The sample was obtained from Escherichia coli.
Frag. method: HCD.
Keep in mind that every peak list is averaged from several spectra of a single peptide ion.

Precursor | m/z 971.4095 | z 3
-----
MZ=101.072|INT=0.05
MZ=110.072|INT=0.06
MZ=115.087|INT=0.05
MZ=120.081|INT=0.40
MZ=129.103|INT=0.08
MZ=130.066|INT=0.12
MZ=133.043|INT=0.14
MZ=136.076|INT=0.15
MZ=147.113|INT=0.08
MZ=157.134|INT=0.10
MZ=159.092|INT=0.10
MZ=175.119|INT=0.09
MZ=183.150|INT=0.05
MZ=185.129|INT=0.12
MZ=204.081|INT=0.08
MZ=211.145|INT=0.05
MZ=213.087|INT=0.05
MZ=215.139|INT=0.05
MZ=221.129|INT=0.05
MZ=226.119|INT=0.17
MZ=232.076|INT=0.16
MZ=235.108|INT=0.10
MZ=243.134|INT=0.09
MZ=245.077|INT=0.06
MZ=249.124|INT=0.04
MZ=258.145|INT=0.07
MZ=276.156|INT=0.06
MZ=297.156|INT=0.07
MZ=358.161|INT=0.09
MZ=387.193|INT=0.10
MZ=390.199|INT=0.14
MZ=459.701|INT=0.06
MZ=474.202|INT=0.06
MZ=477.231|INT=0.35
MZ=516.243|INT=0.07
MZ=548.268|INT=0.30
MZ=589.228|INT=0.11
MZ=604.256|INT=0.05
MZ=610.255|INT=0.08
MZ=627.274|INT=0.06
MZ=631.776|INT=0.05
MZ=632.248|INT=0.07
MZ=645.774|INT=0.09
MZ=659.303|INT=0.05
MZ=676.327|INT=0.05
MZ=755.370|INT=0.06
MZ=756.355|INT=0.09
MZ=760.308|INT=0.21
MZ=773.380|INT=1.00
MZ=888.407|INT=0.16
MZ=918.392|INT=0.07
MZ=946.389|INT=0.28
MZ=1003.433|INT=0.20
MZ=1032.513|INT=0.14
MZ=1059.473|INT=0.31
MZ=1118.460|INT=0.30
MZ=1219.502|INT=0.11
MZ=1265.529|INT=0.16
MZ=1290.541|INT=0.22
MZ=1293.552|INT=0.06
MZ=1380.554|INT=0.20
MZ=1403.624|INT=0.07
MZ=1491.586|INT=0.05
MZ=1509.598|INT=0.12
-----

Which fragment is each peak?
147.113 y1 +K | 276.156 y2 +E | 390.199 y3 +N | 477.231 y4 +S | 548.268 y5 +A | 676.327 y6 +Q | 773.380 y7 +P | 387.193 y7 2+ | 888.407 y8 +D | 1003.433 y9 +D | 1118.460 y10 +D | 1265.529 y11 +F | 1380.554 y12 +D | 1509.598 y13 +E | 249.124 b2 +FT | 632.248 b5 +DMH | 760.308 b6 +Q | 946.389 b7 +W | 1059.473 b8 +I | 1219.502 b9 +C[+57.0215] | 610.255 b9 2+ | 1290.541 b10 +A | 645.774 b10 2+ | 1403.624 b11 +L | 129.103 y1-H2O | 258.145 y2-H2O | 659.303 y6-NH3 | 755.370 y7-H2O | 756.355 y7-NH3 | 1491.586 y13-H2O | 221.129 a2 | 604.256 a5 | 918.392 a7 | 157.134 int. AL-CO | 185.129 int. AL | 204.081 int. C[+57.0215]A-CO | 213.087 int. DP | 215.139 int. LE-CO | 226.119 int. PQ | 232.076 int. C[+57.0215]A | 243.134 int. LE | 245.077 int. ED | 297.156 int. PQA | 358.161 int. LED | 474.202 int. C[+57.0215]ALE | 627.274 int. PQASNE | 101.072 immonium Q | 110.072 immonium H | 120.081 immonium F | 133.043 immonium C(cam) | 159.092 immonium W

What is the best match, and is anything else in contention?
FTDMHQWIC[+57.0215]ALEDFDDDPQASNEK (high)

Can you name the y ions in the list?
y1, y2, y3, y4, y5, y6, y7, y8, y9, y10, y11, y12 and y13.